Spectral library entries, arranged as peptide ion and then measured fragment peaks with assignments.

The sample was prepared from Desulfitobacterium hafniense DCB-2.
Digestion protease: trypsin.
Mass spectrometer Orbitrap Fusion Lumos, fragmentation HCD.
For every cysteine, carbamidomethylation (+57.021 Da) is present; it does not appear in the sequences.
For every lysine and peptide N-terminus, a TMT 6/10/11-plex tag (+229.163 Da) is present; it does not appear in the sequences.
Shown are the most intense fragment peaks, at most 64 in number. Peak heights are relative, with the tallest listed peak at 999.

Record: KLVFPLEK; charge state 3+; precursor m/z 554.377
120.082 68 Imm-F
178.254 65
183.151 101 int. PL-CO
211.146 61 int. PL
230.172 331 whole tag
230.179 74
280.223 116
294.221 195 b1++
329.185 34
336.766 343
340.190 40 int. PLE
350.272 39
350.764 509 b2++
358.236 116 y4++
376.281 255 y1
378.303 31
386.302 430
399.806 35
400.299 792 b3++
429.312 55
433.314 57
451.839 67
459.837 244
473.834 414 b4++
487.314 38 y2-H2O
505.325 381 y2
522.361 47 b5++
542.396 39
546.399 46
557.335 42
561.343 46
565.408 30
578.905 62 b6++
587.436 143 b1
618.410 288 y3
641.465 63
643.426 40 b7++
643.926 62 b7++ M+1
645.469 61
672.527 43 a2
697.452 33 y4-H2O
700.522 156 b2
715.464 999 y4
716.981 65
752.000 198
752.501 449
754.001 342
754.501 383
764.544 32
771.595 58 a3
788.535 56
792.538 60
799.591 220 b3
862.533 389 y5
918.665 91 a4
946.660 170 b4
961.602 75 y6
1074.687 59 y7
1075.690 65 y7 M+1
1344.862 58
1345.864 80
1347.860 33
1352.870 49
1353.874 59
Assignment confidence: near certain, 99%

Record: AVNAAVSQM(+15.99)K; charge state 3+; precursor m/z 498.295
101.072 19 Imm-Q
105.067 44
167.083 21
181.063 37
187.110 20 int. VS
195.079 48
216.100 80 int. SQ
218.095 13
230.163 36
230.173 209 whole tag
257.666 27
259.078 18
264.101 13
273.216 62 a1
285.188 37
285.680 50
288.239 14
293.185 64
301.211 136 b1
301.247 20
305.677 13
311.185 95
317.187 64
328.704 24
330.274 12
337.677 15
337.710 12 y4-CH4SO++
343.185 50
369.709 13 y4++
372.286 37 a2
376.280 386 y1
386.265 14
388.304 13
400.281 173 b2
432.295 35
459.319 382 y2-CH4SO
486.330 39 a3
502.325 13
513.323 13
514.325 686 b3
523.318 228 y2
557.368 215 a4
569.368 13
570.352 113
584.361 18
585.363 999 b4
587.379 122 y3-CH4SO
611.379 16
628.406 143 a5
634.351 37 y3-NH3
639.374 48 b5-NH3
651.378 48 y3
655.399 18
656.401 925 b5
658.390 14
674.412 348 y4-CH4SO
721.385 17 y4-NH3
727.475 29 a6
738.410 107 y4
755.470 93 b6
773.481 51 y5-CH4SO
824.492 23 b7-H2O
837.479 14 y5
842.503 20 b7
Assignment confidence: near certain, 99%

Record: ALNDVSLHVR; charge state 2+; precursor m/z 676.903
110.072 824 Imm-H
158.094 81 y1-NH3
175.121 567 y1
186.155 56
188.161 74
209.142 237 int. HV-CO
230.079 45 int. ND
230.172 747 whole tag
237.137 231 int. HV
251.153 121 int. LH
257.163 73 y2-NH3
273.215 329 a1
274.190 157 y2
301.210 466 b1
338.186 128 int. SLH
343.164 100 int. LND
350.222 45 int. LHV
351.217 50
376.213 45
386.300 70 a2
394.223 314 y3-NH3
406.233 45
409.260 79
411.250 135 y3
414.296 181 b2
415.239 48
437.255 143 int. VSLH
507.309 47 y4-NH3
524.335 79 y4
528.340 171 b3
536.324 61
540.311 87 b8++
571.383 63
594.341 69 y5-NH3
611.368 137 y5
643.367 999 b4
667.897 50 prec-H2O++
668.390 107 prec-NH3++
692.426 46 y6-H2O
693.411 80 y6-NH3
710.437 769 y6
714.442 48 a5
742.436 338 b5
801.473 93 a6
808.438 48 y7-NH3
811.458 301 b6-H2O
825.465 98 y7
829.469 767 b6
914.558 181 a7
921.487 60
922.483 134 y8-NH3
924.543 226 b7-H2O
939.508 202 y8
942.554 472 b7
1051.619 66 a8
1052.593 241 y9
1079.614 74 b8
1123.630 220
1177.643 135
1180.653 137
1194.667 451
1195.667 540
1197.677 432
1198.675 443
Assignment confidence: near certain, 99%

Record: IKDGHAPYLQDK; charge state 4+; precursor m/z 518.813
101.072 22 Imm-Q
110.072 216 Imm-H
136.077 70 Imm-Y
141.103 24 int. AP-CO
169.099 30 int. AP
178.252 28
230.172 286 whole tag
233.130 417 int. PY-CO
249.162 33
261.126 148 int. PY
301.182 54 y3-H2O++
315.262 26 a1
327.883 325
332.163 23 int. APY
337.215 260 b5+++
343.257 31 b1
351.562 37
360.894 144 b6+++
374.211 29 int. PYL
376.279 506 y1
393.245 62 b7+++
408.277 420 b3++
416.791 30
436.788 515 b4++
438.268 78
445.302 64
447.600 23 b8+++
469.799 27
483.323 94
491.320 453
492.311 70
496.313 24 b5-H2O++
504.820 41
505.318 999 b5++
526.839 319
531.832 23 b6-H2O++
540.338 32
540.837 913 b6++
589.364 86 b7++
601.357 39 y3-H2O
602.340 259 y3-NH3
619.367 541 y3
656.898 95
670.896 110 b8++
697.414 41
715.429 34 y4-NH3
732.452 273 y4
815.547 41 b3
823.507 42
824.506 45
826.514 34
827.514 37
851.502 24
852.501 27
855.508 21
872.569 35 b4
878.489 39 y5-NH3
895.518 96 y5
922.541 24
923.539 32
926.546 24
992.570 35 y6
1009.628 27 b5
1080.666 27 b6
Assignment confidence: near certain, 99%